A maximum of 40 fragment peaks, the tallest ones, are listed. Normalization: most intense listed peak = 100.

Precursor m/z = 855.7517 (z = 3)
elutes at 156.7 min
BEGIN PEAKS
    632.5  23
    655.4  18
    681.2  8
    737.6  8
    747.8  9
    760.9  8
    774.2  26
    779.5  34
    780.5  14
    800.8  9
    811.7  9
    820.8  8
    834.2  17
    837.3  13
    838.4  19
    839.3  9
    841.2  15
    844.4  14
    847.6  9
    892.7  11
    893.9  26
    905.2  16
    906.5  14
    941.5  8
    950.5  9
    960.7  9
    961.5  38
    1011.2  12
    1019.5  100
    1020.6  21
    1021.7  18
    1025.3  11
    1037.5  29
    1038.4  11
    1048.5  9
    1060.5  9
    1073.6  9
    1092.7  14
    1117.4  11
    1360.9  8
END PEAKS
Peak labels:
632.5: y6
779.5: y7
892.7: y8
1092.7: y10
774.2: y14(2+)
906.5: b7
1019.5: b8
681.2: b11(2+)
737.6: b12(2+)
1025.3: b17(2+)
1060.5: b18(2+)
1117.4: b19(2+)
780.5: y7 isotope
1020.6: b8 isotope
Best hit: [Carbamyl]-ERYGLDEIPEDIAELFDAIGEK
ID confidence: 0.70
Next best: something unlisted - 0.30
Observed mass: 2564.233 Da

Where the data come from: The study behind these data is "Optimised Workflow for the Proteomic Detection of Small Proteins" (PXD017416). The sample material stems from Bacillus subtilis subsp. subtilis str. 168. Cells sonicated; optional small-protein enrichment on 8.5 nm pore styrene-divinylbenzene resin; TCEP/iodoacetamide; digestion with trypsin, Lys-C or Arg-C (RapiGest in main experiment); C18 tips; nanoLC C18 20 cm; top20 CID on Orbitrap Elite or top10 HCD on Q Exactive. Conditions of this sample: strain: 168 trp+; material: cells; extract: Lys-C digest; method: LTQ Orbitrap Elite, CID. Digestion enzyme: trypsin. Ion dissociation was performed by CID. Fragments were measured at unit resolution, so match them within 0.5 m/z.